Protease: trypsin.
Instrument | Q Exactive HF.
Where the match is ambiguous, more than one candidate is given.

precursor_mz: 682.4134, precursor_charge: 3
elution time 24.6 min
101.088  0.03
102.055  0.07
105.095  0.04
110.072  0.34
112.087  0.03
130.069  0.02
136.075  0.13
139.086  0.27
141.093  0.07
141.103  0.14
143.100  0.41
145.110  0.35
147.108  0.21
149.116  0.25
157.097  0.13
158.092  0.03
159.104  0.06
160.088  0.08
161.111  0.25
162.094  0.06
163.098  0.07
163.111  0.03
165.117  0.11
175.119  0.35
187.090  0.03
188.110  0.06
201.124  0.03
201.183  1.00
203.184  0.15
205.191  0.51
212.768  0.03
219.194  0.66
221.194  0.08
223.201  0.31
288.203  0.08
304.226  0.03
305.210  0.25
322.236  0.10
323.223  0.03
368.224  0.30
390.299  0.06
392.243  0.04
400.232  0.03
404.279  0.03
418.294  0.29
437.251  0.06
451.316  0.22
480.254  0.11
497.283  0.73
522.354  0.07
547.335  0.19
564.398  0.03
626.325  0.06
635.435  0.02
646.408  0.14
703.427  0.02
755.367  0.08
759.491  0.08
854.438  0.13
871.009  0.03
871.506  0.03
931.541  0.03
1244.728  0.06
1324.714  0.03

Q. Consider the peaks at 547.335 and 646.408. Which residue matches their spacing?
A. Subtraction gives 99.073, which matches the residue mass of valine (V) (99.068).

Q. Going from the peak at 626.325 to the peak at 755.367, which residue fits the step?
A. Between the peaks lies a gap of 129.042, matching glutamate (E), for which the residue mass is 129.043.

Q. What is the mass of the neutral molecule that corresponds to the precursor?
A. That works out to 2044.218 Da: (m/z − 1.00728) × 3.

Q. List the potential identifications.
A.
#1 (+304.21)-LEVLK(+304.21)VEEPPQR [0.99]

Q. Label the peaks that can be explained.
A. y1 = 175.119 | y3 = 400.232 | y4 = 497.283 | y5 = 626.325 | y6 = 755.367 | y7 = 854.438 | b1 = 418.294 | b2 = 547.335 | b3 = 646.408 | b4 = 759.491 | y1-NH3 = 158.092 | y4-NH3 = 480.254 | a1 = 390.299 | Imm-E = 102.055 | Imm-R-NH3 = 112.087 | cleaved tag = 305.210